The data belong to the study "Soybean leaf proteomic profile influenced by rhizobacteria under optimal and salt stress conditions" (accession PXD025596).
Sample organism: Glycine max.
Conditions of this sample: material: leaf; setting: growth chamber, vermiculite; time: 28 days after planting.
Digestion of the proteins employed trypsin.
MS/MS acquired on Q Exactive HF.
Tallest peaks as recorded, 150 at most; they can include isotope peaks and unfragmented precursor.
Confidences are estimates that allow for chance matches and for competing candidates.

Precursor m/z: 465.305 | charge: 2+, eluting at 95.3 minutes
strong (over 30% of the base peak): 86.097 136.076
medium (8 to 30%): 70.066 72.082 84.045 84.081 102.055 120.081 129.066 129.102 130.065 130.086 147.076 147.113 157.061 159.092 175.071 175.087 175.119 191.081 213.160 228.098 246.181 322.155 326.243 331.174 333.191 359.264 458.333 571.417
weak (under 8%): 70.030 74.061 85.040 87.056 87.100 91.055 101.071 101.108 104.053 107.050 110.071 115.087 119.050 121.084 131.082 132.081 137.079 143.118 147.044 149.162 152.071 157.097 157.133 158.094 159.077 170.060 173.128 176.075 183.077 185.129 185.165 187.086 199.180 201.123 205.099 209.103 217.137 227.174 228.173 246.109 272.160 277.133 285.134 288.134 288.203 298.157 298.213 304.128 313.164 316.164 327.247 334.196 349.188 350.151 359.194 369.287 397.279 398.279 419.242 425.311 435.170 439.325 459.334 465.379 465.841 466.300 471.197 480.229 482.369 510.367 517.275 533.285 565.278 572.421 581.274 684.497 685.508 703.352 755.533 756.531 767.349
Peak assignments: 147.113 = y1 +K, 246.181 = y2 +V, 359.264 = y3 +L, 458.333 = y4 +V, 571.417 = y5 +L, 684.497 = y6 +L, 755.533 = y7 +A, 175.071 = b2 +SS, 246.109 = b3 +A, 359.194 = b4 +L, 129.102 = y1-H2O, 130.086 = y1-NH3, 228.173 = y2-H2O, 157.061 = b2-H2O, 228.098 = b3-H2O, 147.076 = a2, 272.160 = int. SAL, 298.213 = int. ALL, 326.243 = int. LLV, 397.279 = int. ALLV, 425.311 = int. LVLV, 439.325 = int. LLVL, 72.082 = Imm-V, 84.081 = Imm-K-NH3, 86.097 = Imm-L/I, 101.108 = Imm-K, 87.100 = Imm-L/I 13C, 176.075 = b2 13C, 327.247 = int. LLV 13C, 398.279 = int. ALLV 13C, 459.334 = y4 13C, 572.421 = y5 13C, 756.531 = y7 13C
Candidate: SSALLVLVK - almost certain
Modified residues: none; Matched intensity: 41%; Cleavages seen: 7 of 8; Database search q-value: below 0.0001; Organism: Glycine max